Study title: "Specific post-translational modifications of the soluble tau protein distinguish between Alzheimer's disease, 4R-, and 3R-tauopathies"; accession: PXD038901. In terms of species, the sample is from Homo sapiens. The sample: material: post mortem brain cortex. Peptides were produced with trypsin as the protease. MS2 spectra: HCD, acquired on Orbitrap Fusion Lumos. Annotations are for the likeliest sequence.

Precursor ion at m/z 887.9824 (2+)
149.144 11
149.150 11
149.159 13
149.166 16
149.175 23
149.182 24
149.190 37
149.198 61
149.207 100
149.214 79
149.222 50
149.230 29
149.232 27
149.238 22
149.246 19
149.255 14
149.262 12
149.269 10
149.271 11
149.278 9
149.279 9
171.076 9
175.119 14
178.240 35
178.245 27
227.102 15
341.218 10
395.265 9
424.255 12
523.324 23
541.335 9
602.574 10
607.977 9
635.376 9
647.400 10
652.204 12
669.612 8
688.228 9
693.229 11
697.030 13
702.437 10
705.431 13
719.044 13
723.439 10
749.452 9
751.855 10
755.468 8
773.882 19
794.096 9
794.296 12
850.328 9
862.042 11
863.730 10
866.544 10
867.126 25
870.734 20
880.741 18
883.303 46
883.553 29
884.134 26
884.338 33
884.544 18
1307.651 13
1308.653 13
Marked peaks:
| m/z | ion |
|---|---|
| 227.102 | y2-H2O |
| 341.218 | b3 |
| 424.255 | b4-H2O |
| 523.324 | b5-H2O |
| 541.335 | b5 |
| 723.439 | b7-H2O |
Candidate: VLQTVLSLIQNSFSEP (low)
Precursor neutral mass: 1773.950 Da